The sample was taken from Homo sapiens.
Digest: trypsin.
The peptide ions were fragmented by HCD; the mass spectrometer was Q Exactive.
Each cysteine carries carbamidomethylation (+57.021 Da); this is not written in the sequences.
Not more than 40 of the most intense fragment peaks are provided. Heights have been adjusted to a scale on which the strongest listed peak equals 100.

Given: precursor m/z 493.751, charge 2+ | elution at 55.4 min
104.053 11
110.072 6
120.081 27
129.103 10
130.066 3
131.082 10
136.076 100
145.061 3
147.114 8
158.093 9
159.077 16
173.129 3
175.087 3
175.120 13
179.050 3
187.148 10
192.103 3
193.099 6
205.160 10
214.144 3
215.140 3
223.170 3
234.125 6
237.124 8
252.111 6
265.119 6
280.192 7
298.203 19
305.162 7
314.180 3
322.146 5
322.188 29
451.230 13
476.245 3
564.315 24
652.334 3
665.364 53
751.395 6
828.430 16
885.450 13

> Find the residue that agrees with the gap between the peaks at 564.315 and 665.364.
The peaks are 101.049 apart, matching threonine (T) with residue mass 101.048.

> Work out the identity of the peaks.
| m/z | ion |
|---|---|
| 175.12 | y1 |
| 322.19 | y2 |
| 451.23 | y3 |
| 564.32 | y4 |
| 665.36 | y5 |
| 828.43 | y6 |
| 885.45 | y7 |
| 159.08 | b2 |
| 158.09 | y1-NH3 |
| 305.16 | y2-NH3 |
| 131.08 | a2 |
| 215.14 | internal TL |
| 237.12 | internal YT-CO |
| 265.12 | internal YT |
| 120.08 | immonium F |
| 136.08 | immonium Y |

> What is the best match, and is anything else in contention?
TGYTLEFR
Probability correct: 99%

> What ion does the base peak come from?
The identity of the m/z 136.076 peak is immonium Y: the immonium ion of tyrosine.

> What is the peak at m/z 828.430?
m/z 828.430 represents y6, namely the last 6 residues (YTLEFR), charge 1+.

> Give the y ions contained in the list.
y1, y2, y3, y4, y5, y6 and y7.